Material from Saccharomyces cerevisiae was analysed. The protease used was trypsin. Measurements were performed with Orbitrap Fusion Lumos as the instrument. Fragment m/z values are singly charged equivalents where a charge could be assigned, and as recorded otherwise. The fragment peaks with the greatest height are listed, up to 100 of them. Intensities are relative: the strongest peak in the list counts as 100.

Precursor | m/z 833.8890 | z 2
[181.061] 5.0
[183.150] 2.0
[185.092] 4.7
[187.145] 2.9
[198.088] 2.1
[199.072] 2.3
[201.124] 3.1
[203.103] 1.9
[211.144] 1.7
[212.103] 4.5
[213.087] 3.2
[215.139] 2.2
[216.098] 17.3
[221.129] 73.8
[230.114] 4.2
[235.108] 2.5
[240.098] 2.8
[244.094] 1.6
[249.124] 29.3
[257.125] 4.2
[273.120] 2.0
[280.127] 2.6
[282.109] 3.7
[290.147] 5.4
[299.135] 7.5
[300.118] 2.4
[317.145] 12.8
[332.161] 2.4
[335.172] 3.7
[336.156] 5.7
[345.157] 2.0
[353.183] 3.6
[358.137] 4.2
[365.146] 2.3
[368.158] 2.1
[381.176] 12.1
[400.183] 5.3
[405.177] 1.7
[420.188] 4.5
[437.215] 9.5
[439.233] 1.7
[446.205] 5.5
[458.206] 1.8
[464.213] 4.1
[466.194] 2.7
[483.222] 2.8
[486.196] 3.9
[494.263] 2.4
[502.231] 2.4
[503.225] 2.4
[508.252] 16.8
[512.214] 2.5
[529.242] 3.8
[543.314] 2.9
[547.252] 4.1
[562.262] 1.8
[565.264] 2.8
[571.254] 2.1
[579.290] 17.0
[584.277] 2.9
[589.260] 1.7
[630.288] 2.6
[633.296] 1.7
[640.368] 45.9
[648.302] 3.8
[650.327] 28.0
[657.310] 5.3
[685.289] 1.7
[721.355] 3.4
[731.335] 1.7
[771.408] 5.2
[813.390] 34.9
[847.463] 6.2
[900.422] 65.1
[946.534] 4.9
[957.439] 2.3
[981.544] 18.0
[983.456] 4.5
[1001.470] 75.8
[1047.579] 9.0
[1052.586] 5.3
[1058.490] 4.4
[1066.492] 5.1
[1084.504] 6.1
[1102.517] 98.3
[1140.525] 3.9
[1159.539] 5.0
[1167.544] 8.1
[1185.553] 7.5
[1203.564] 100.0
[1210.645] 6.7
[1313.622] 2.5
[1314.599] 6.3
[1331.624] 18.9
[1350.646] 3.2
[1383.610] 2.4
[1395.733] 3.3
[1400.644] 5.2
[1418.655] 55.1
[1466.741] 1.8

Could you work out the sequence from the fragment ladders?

Precursor at m/z 833.8890 and 2+, hence neutral mass 1665.763 Da.

y series | from C-terminus | start H2O + H+ (19.018):
y2 290.147: +271.129 = possibly D + R (order not shown)
y3 437.215: +147.068 = F
y4 508.252: +71.037 = A
y5 579.290: +71.038 = A
y6 650.327: +71.037 = A
y7 813.390: +163.063 = Y
y8 900.422: +87.032 = S
y9 1001.470: +101.048 = T
y10 1102.517: +101.047 = T
y11 1203.564: +101.047 = T
y12 1331.624: +128.060 = Q
y13 1418.655: +87.031 = S
Last y ion to whole peptide (MH+): 248.12 = possibly F + T (order not shown)

For the b series, read from the N-terminus and start from a proton (1.007):
b2 249.124: +248.117 = possibly F + T (order not shown)
b3 336.156: +87.032 = S
b4 464.213: +128.057 = Q
b5 565.264: +101.051 = T
b(n) 1159.539: +594.275 = an unassigned stretch

That gives {248.117}SQTTTSYAAAF{271.129}; these steps do not settle the rest.

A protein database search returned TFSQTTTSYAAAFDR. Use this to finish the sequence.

- TF: calculated 248.116, observed 248.117
- DR: calculated 271.128, observed 271.129
Its calculated mass is 1665.763 Da, and the precursor gives 1665.763.

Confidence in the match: 0.99
Annotation:
y2: 290.147
y3: 437.215
y4: 508.252
y5: 579.290
y6: 650.327
y7: 813.390
y8: 900.422
y9: 1001.470
y10: 1102.517
y11: 1203.564
y12: 1331.624
y13: 1418.655
b2: 249.124
b3: 336.156
b4: 464.213
b5: 565.264
b11: 1159.539
y2-NH3: 273.120
y3-NH3: 420.188
y5-NH3: 562.262
y6-NH3: 633.296
y9-H2O: 983.456
y10-H2O: 1084.504
y11-H2O: 1185.553
y12-H2O: 1313.622
y12-NH3: 1314.599
y12-H2O 2+: 657.310
y13-H2O: 1400.644
b4-H2O: 446.205
b5-H2O: 547.252
b6-H2O: 648.302
a2: 221.129
int. TT-H2O: 185.092
int. SQ-H2O: 198.088
int. TT: 203.103
int. QT-H2O: 212.103
int. SQ: 216.098
int. QT: 230.114
int. FS: 235.108
int. SQT-H2O: 299.135
int. SQT: 317.145
int. AAFD: 405.177